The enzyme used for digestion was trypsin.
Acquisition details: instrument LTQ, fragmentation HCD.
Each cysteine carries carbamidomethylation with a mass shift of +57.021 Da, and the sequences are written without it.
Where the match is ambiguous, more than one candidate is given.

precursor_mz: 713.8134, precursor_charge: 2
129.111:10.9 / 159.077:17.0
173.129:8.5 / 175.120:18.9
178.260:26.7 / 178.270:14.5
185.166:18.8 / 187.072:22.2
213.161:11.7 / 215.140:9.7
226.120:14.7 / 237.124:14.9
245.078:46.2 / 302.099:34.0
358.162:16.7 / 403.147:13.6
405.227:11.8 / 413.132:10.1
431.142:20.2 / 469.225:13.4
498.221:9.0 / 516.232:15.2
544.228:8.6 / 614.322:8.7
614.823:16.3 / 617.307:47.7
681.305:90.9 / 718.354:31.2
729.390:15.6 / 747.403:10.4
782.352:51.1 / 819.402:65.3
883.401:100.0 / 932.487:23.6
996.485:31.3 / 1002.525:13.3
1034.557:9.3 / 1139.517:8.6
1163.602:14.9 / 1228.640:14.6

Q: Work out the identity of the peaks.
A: y1 +R 175.120 | y3 +FM[Oxidation] 469.225 | y5 +PD 681.305 | y6 +T 782.352 | y7 +T 883.401 | y8 +L 996.485 | b2 +GE 187.072 | b3 +D 302.099 | b4 +E 431.142 | b5 +L 544.228 | y3-CH4SO 405.227 | y5-CH4SO 617.307 | y6-CH4SO 718.354 | y7-CH4SO 819.402 | y8-CH4SO 932.487 | b4-H2O 413.132 | a2 159.077 | a4 403.147 | a5 516.232 | int. LT 215.140 | int. ED 245.078 | int. DEL 358.162

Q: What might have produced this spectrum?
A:
* GEDELTTPDFM[Oxidation]R, probability 0.99

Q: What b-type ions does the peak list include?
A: b2, b3, b4 and b5.